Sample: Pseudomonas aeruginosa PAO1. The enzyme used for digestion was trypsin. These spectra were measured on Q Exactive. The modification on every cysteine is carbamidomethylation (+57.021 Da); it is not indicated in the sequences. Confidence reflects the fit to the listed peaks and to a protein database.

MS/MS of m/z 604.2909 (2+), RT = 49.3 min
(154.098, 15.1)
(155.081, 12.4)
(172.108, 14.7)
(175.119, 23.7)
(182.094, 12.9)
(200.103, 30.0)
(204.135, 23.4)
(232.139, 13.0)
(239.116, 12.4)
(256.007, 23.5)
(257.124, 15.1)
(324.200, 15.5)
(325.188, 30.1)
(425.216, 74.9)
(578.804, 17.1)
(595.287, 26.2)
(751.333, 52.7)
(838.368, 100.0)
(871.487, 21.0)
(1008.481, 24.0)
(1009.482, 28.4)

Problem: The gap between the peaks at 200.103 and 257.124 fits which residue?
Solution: A difference of 57.021 is observed; it matches glycine (G), residue mass 57.021.

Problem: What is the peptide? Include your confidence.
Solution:
1. QAGISGPGDYSR (99%)

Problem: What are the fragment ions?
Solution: 155.08 is internal GP | 172.11 is a2 | 175.12 is y1 | 182.09 is b2-H2O | 200.10 is b2 | 239.12 is b3-H2O | 257.12 is b3 | 425.22 is y3 | 595.29 is precursor-H2O 2+ | 751.33 is y7 | 838.37 is y8 | 1008.48 is y10 | 1009.48 is y10 M+1

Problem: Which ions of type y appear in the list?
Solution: y1, y3, y7, y8 and y10.